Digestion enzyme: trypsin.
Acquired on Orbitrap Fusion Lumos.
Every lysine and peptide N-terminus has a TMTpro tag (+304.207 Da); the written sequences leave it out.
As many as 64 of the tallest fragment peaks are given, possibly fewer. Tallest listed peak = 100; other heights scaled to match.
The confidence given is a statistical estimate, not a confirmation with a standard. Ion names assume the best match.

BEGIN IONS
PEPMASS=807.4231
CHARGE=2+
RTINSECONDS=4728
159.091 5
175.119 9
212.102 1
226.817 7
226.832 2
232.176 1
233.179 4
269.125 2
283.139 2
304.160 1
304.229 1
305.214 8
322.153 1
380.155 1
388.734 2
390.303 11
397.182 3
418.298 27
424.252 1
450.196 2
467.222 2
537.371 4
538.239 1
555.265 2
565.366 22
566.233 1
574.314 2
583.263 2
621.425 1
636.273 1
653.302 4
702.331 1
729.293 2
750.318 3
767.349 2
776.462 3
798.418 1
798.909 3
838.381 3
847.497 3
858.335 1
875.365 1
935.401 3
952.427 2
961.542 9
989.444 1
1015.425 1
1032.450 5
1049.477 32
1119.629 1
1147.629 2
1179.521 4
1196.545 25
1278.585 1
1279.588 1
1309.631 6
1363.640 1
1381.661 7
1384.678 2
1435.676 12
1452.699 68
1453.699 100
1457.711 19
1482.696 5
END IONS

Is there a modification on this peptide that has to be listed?
No modification to report.

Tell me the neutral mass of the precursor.
1612.832 Da. Working: subtract the proton mass 1.00728 from the m/z, then multiply by 2.

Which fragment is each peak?
175.119 y1 +R
304.160 y2 +E
467.222 y3 +Y
653.302 y4 +W
767.349 y5 +N
838.381 y6 +A
952.427 y7 +N
1049.477 y8 +P
1196.545 y9 +F
418.298 b1 +L
565.366 b2 +F
776.462 b4 +PN
847.497 b5 +A
961.542 b6 +N
1147.629 b7 +W
450.196 y3-17
636.273 y4-17
750.318 y5-17
935.401 y7-17
1032.450 y8-17
1179.521 y9-17
390.303 a1
537.371 a2
1119.629 a7
798.418 parent-18^2
798.909 parent-17^2
212.102 int. PN
283.139 int. PNA
397.182 int. PNAN
583.263 int. PNANW
159.091 immonium W
305.214 intact tag

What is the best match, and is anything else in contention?
LFPNANWYER
Match probability: 99%
Close rivals: none

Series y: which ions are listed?
y1, y2, y3, y4, y5, y6, y7, y8 and y9.

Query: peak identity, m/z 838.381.
Ion: y6. m/z: 838.381. Corresponds to the last 6 residues (ANWYER), charge 1+.

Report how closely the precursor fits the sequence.
We calculate m/z 807.4234, so the error is -0.4 ppm.

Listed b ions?
b1, b2, b4, b5, b6 and b7.